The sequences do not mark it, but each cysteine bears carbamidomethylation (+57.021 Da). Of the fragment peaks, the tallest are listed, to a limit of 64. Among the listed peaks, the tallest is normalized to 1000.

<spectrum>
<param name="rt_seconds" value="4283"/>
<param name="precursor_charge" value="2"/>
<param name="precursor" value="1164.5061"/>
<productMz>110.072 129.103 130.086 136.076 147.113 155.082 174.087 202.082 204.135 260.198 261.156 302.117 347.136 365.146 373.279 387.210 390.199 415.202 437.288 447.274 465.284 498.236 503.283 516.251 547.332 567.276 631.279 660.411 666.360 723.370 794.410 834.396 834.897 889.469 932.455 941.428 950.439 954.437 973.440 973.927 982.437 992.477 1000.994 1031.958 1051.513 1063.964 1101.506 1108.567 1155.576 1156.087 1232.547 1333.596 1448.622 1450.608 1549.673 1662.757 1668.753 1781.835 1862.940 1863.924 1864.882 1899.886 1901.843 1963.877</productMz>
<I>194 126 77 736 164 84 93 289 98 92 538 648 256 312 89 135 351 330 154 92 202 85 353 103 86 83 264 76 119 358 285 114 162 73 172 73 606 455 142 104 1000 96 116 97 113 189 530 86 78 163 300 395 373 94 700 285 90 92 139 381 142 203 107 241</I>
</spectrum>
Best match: NSYPGM[Oxidation]ITDTMFCAGYLEGGK (prob. 0.98)
Explained intensity: 73% | Observed mass: 2326.998 Da | Residues the ladder does not order: N1-S2, P4-M6, G15-Y16
Assignments: y1 147.113, y2 204.135, y3 261.156, y4 390.199, y5 503.283, y7 723.370, y8 794.410, y9 954.437, y10 1101.506, y11 1232.547, y12 1333.596, y13 1448.622, y14 1549.673, y15 1662.757, y18 1963.877, y18++ 982.437, y19++ 1063.964, b2 202.082, b3 365.146, y1-H2O 129.103, y1-NH3 130.086, y18-CH4SO++ 950.439, y18-H2O++ 973.440, y18-NH3++ 973.927, b3-H2O 347.136, a2 174.087, internal PG 155.082, internal PGM[Oxidation] 302.117, internal PGM[Oxidation]I 415.202, internal PGM[Oxidation]IT 516.251, internal PGM[Oxidation]ITD 631.279, immonium Y 136.076

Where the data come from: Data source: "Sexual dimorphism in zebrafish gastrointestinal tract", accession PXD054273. Sample source (organism): Danio rerio. Conditions of this sample: material: gastrointestinal tract. The proteins had been digested by trypsin. The instrument in this experiment was Q Exactive HF; ions were fragmented by HCD.